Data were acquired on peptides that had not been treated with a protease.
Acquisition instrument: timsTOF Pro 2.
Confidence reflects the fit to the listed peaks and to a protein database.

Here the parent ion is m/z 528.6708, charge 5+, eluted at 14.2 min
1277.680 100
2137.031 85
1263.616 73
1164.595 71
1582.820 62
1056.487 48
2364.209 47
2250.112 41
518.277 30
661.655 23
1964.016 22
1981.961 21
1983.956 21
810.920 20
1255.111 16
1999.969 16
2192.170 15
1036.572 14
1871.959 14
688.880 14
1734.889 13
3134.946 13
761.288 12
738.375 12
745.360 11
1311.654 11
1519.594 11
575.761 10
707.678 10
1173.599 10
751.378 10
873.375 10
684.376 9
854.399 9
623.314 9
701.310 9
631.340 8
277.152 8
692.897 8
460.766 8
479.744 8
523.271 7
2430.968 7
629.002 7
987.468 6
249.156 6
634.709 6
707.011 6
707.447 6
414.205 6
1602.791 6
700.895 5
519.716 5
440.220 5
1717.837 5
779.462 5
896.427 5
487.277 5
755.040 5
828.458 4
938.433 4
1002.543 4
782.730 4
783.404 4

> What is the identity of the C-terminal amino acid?
Glutamate, written E.

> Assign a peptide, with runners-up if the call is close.
IYLIHQHNEDVLEYKRRNGLE (confident, 99%)

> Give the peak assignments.
- 1277.680: y(10)
- 2137.031: y(17)
- 1263.616: b(10)
- 1164.595: y(9)
- 2250.112: y(18)
- 518.277: y(8)^2
- 1981.961: y(16)-H2O
- 810.920: y(13)^2
- 1255.111: y(20)-NH3^2
- 1999.969: y(16)
- 1871.959: y(15)
- 688.880: y(11)^2
- 1734.889: y(14)
- 738.375: b(12)^2
- 1173.599: y(19)-NH3^2
- 623.314: b(10)-H2O^2
- 277.152: b(2)
- 249.156: a(2)
- 414.205: y(4)-H2O
- 1602.791: y(13)-H2O
- 1717.837: y(14)-NH3

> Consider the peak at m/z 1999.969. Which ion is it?
m/z 1999.969 represents y(16), namely the last 16 residues (QHNEDVLEYKRRNGLE), charge 1+.